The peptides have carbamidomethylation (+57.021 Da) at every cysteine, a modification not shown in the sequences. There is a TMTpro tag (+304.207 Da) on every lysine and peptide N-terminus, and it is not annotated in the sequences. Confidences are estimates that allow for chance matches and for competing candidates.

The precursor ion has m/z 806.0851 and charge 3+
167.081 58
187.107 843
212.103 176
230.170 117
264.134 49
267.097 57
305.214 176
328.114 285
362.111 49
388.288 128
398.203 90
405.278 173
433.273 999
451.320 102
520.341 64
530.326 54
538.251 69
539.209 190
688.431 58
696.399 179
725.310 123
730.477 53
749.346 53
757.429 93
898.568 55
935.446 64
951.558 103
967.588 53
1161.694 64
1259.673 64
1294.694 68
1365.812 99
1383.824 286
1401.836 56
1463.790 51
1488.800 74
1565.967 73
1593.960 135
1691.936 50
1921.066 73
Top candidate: QPPS(ph)PASKPLPDDPNPA
Match confidence: 0.85
Also possible: none
Modifications: phosphorylation on S4
Chemical formula: C92[13C]14H169N22[15N]4O35P
Calculated mass: 2415.2332 Da
Matched intensity: 77%
Protein: NF-kappa-B inhibitor beta (Nfkbib, Q60778)
Protein positions: 343-359
Taxon: Mus musculus
Neutral mass: 2415.233 Da
Ion assignments:
187.107 → y2
212.103 → int(PN)
305.214 → tag ion
328.114 → int(PDD)
362.111 → int(PPS(ph))
398.203 → y4
405.278 → a1
433.273 → b1
520.341 → int(SK)
530.326 → b2
538.251 → int(PLPDD)
539.209 → int(PDDPN)
688.431 → int(PASK)
696.399 → b4-H3PO4
725.310 → y7
730.477 → int(SKPL)
898.568 → int(PASKPL)
935.446 → y9
1383.824 → b8-H3PO4
1463.790 → b8-H2O
1593.960 → b10-H3PO4
1691.936 → b10
1921.066 → b13-H3PO4

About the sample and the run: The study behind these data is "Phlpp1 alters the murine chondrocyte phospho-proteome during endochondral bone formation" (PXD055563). Taxon: Mus musculus. Conditions of this sample: material: chondrocytes; extract: phosphopeptide enriched (Fe-NTA); fraction: 05. The sample was digested using trypsin. The mass spectrometer used for acquisition was Orbitrap Fusion Lumos.